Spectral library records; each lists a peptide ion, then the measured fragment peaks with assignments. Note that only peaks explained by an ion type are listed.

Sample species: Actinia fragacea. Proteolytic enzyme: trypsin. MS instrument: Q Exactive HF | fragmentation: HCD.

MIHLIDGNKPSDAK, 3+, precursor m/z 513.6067
• 104.053 Th / 0.12 <Imm-M>
• 110.072 Th / 0.41 <Imm-H>
• 129.103 Th / 1.00 <y1-18>
• 130.087 Th / 0.22 <y1-17>
• 147.113 Th / 0.35 <y1>
• 200.140 Th / 0.07 <y2-18>
• 201.124 Th / 0.06 <y2-17>
• 217.137 Th / 0.33 <a2>
• 218.150 Th / 0.33 <y2>
• 245.129 Th / 0.07 <b2>
• 300.119 Th / 0.10 <int. PSD>
• 364.180 Th / 0.05 <b3-18>
• 364.234 Th / 0.06 <int. IHL>
• 382.191 Th / 0.22 <b3>
• 479.262 Th / 0.05 <int. HLID>
• 495.275 Th / 0.08 <b4>
• 499.252 Th / 0.06 <y5-18>
• 517.262 Th / 0.34 <y5>
• 647.842 Th / 0.09 <y12^2>
• 931.448 Th / 0.05 <y9>
• 1044.534 Th / 0.06 <y10>
Certainty: 0.99